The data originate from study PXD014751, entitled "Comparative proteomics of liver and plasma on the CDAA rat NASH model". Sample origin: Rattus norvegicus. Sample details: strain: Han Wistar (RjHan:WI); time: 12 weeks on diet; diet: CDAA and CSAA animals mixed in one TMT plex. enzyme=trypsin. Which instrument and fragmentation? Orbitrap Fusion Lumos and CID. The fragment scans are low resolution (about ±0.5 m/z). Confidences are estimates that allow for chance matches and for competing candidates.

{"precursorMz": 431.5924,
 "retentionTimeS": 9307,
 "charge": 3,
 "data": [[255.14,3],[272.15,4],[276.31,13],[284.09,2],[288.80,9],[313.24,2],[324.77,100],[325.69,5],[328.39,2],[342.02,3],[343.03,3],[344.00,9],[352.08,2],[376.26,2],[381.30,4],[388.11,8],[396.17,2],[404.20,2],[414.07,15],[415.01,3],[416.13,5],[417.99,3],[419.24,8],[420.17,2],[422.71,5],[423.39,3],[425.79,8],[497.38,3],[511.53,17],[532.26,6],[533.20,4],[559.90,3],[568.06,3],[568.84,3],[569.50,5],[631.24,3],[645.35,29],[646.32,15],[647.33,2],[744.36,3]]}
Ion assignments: y2 272.15 | y3 419.24 | y4 532.26 | y5 645.35 | b3²⁺ 324.77 | b6²⁺ 511.53 | b7²⁺ 559.90 | y2-NH3 255.14 | y3 iso1 420.17 | y5 iso1 646.32
ID: (tmt)-RFDLLFPR
Confidence: 99%
Lower-ranked matches: none
Elemental formula: C59[13C]4H98N15[15N]O13
Theoretical neutral mass: 1291.7604 Da
Explained intensity: 58%
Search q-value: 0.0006
Residues whose order the peaks leave open: R1-D3